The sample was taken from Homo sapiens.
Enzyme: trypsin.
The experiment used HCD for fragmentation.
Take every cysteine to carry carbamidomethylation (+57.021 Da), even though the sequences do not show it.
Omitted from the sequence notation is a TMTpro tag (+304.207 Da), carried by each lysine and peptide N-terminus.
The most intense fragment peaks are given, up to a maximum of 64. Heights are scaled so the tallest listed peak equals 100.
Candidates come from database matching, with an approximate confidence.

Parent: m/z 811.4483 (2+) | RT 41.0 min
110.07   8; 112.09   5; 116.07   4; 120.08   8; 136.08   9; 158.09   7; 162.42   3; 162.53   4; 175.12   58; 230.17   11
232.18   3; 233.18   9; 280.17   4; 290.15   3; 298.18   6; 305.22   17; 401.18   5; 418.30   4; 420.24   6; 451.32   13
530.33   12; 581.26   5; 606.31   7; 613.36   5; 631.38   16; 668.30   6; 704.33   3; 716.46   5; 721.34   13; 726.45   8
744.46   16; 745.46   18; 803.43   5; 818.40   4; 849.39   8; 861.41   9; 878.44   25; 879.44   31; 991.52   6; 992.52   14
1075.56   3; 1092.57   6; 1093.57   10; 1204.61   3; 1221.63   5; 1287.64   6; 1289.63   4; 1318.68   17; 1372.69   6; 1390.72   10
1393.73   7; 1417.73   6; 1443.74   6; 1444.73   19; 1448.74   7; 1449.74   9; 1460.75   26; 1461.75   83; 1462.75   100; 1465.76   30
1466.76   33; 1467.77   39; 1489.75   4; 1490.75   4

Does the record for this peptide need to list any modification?
No reportable modification.

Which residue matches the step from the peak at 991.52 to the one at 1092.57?
The match is threonine (T): gap 101.05, residue mass 101.05.

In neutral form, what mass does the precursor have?
1620.882 Da, where the mass equals 2 times (m/z − 1.00728).

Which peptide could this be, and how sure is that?
PQTLPLSYQDR (99%)

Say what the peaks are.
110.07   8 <?>; 112.09   5 <R-NH3 immonium>; 116.07   4 <?>; 120.08   8 <?>; 136.08   9 <Y immonium>; 158.09   7 <y1-NH3+>; 162.42   3 <?>; 162.53   4 <?>; 175.12   58 <y1+>; 230.17   11 <?>
232.18   3 <?>; 233.18   9 <?>; 280.17   4 <int(PLS-H2O)>; 290.15   3 <y2+>; 298.18   6 <int(PLS)>; 305.22   17 <whole tag>; 401.18   5 <y3-NH3+>; 418.30   4 <?>; 420.24   6 <?>; 451.32   13 <?>
530.33   12 <b2+>; 581.26   5 <y4+>; 606.31   7 <?>; 613.36   5 <b3-H2O+>; 631.38   16 <b3+>; 668.30   6 <y5+>; 704.33   3 <int(PLSYQD)>; 716.46   5 <a4+>; 721.34   13 <?>; 726.45   8 <b4-H2O+>
744.46   16 <b4+>; 745.46   18 <?>; 803.43   5 <?>; 818.40   4 <?>; 849.39   8 <?>; 861.41   9 <y7-NH3+>; 878.44   25 <y7+>; 879.44   31 <?>; 991.52   6 <y8+>; 992.52   14 <?>
1075.56   3 <?>; 1092.57   6 <y9+>; 1093.57   10 <?>; 1204.61   3 <?>; 1221.63   5 <?>; 1287.64   6 <?>; 1289.63   4 <?>; 1318.68   17 <?>; 1372.69   6 <?>; 1390.72   10 <?>
1393.73   7 <?>; 1417.73   6 <?>; 1443.74   6 <?>; 1444.73   19 <?>; 1448.74   7 <?>; 1449.74   9 <?>; 1460.75   26 <?>; 1461.75   83 <?>; 1462.75   100 <?>; 1465.76   30 <?>
1466.76   33 <?>; 1467.77   39 <?>; 1489.75   4 <?>; 1490.75   4 <?>